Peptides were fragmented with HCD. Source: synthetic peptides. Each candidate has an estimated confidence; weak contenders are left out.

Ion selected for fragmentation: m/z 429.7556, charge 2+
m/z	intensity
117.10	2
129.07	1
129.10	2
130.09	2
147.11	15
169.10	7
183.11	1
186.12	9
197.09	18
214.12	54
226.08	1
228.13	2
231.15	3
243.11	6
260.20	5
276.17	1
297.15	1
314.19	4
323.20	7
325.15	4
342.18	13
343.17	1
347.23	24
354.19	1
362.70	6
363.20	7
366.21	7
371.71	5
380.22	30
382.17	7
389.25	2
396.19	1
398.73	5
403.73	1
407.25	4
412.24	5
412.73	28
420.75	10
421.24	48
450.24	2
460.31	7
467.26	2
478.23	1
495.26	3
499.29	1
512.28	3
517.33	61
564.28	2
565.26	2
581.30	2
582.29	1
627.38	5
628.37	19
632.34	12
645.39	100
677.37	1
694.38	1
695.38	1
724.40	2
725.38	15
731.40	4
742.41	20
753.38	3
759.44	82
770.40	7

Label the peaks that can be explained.
y(1)-H2O = 129.10, y(1)-NH3 = 130.09, y(1) = 147.11, a(2) = 186.12, b(2)-NH3 = 197.09, b(2) = 214.12, int NQ = 243.11, y(2) = 260.20, y(6)-H2O^2+ = 314.19, y(6)^2+ = 323.20, b(3)-NH3 = 325.15, b(3) = 342.18, y(3) = 347.23, y(7)-NH3^2+ = 371.71, y(7)^2+ = 380.22, b(4)-NH3 = 382.17, p-H2O^2+ = 420.75, p-NH3^2+ = 421.24, y(4) = 460.31, b(5)-NH3 = 495.26, b(5) = 512.28, y(5) = 517.33, b(6)-H2O = 581.30, b(6)-NH3 = 582.29, y(6)-H2O = 627.38, y(6)-NH3 = 628.37, y(6) = 645.39, b(7)-H2O = 694.38, b(7)-NH3 = 695.38, y(7)-NH3 = 742.41, y(7) = 759.44

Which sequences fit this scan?
VNQGLSIK (prob. 99%)